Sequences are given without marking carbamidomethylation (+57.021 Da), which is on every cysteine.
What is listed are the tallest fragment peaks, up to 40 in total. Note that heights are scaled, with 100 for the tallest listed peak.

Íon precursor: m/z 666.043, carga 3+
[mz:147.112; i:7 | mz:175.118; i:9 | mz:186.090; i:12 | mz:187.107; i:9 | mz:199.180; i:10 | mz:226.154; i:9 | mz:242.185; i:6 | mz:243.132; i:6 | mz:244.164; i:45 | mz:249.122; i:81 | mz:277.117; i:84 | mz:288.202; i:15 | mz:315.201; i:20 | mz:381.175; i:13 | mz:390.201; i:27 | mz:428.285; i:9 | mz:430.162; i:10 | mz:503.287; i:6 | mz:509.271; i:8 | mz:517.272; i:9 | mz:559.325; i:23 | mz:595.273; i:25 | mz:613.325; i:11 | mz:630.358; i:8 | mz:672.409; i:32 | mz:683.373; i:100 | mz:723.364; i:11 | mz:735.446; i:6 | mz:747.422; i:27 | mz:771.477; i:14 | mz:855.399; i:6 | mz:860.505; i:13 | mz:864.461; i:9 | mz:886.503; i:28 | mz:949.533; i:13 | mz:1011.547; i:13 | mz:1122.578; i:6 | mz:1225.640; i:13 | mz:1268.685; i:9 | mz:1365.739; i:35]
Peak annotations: y1 (147.112), y2-18 (226.154), internal-IK (242.185), internal-EL (243.132), y2 (244.164), a2 (249.122), b2 (277.117), y3 (315.201), internal-PPAD (381.175), b3 (390.201), y4 (428.285), b4 (503.287), y5 (559.325), internal-PPADVD (595.273), b11^2 (613.325), y6 (672.409), y13^2 (683.373), y14^2 (747.422), y7 (771.477), y16^2 (860.505), y8 (886.503), b9 (1011.547), b11 (1225.640), y12 (1268.685), y13 (1365.739)
Ranking:
  FELIKPPADVDVLMIAPK (prob. 0.99)
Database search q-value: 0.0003
Neutral mass: 1995.107 Da

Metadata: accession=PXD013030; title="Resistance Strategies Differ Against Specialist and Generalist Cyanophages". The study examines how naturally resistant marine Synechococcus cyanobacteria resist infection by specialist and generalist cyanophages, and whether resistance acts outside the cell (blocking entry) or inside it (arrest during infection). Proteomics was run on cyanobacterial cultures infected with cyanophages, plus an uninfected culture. Sample details: organism: Synechococcus; treatment: cyanophage infection. Proteins were digested with trypsin. How were the spectra acquired? On Q Exactive, using HCD.